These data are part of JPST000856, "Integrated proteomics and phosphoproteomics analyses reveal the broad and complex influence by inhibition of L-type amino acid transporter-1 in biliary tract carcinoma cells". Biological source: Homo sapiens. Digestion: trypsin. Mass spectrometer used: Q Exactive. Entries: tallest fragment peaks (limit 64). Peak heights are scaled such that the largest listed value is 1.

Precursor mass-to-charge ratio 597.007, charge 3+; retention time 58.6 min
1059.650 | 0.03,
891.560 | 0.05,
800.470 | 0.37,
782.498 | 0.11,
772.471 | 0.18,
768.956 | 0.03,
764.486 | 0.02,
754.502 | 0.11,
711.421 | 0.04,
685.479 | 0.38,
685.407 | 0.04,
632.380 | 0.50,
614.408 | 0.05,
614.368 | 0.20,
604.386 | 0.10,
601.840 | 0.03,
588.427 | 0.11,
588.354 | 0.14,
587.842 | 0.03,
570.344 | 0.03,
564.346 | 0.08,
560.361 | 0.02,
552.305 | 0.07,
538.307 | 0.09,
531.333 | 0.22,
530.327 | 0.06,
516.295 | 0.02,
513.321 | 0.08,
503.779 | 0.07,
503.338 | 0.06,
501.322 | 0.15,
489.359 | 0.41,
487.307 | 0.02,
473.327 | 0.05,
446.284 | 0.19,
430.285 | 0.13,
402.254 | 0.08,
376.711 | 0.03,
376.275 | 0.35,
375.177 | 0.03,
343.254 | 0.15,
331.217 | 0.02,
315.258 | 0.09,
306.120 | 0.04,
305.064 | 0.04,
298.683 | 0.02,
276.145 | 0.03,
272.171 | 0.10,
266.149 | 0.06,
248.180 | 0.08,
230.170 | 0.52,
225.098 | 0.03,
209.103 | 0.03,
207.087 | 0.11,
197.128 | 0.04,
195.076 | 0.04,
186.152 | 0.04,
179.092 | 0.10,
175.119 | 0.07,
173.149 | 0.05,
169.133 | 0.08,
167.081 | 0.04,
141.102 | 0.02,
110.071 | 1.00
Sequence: [TMT6plex]-LSTTPAHS[Phospho]PVLK[TMT6plex]
Certainty: confident, 99%
Could also be: none found
Modified residues: a TMT 6/10/11-plex tag on the N-terminus, phosphorylation on S8 and a TMT 6/10/11-plex tag on K12
Elemental formula: C72[13C]8H136N17[15N]2O24P
Share of listed intensity explained: 76%
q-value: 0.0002
From protein: Angiomotin-like protein 1 (AMOTL1, Q8IY63)
Position in protein: 899-910
Species: Homo sapiens
Measured neutral mass: 1787.999 Da
Order taken from the database: P5-A6, H7-S8
Annotated peaks:
Imm-H: 110.071
internal-PV-28: 169.133
internal-PV: 197.128
internal-AH: 209.103
tag ion: 230.170
internal-HS[Phospho]: 305.064
a1: 315.258
b1: 343.254
y1: 376.275
b2: 430.285
y6-98^2: 446.284
y2: 489.359
a3: 503.338
b8-98^2: 503.779
b3-18: 513.321
y8-98^2: 530.327
b3: 531.333
b9-98^2: 552.305
parent-98^3: 564.346
y3: 588.427
b10-98^2: 601.840
a4: 604.386
b4-18: 614.368
b4: 632.380
y4: 685.479
b5-18: 711.421
y5-98: 754.502
a6: 772.471
b6: 800.470
y6-98: 891.560
y8-98: 1059.650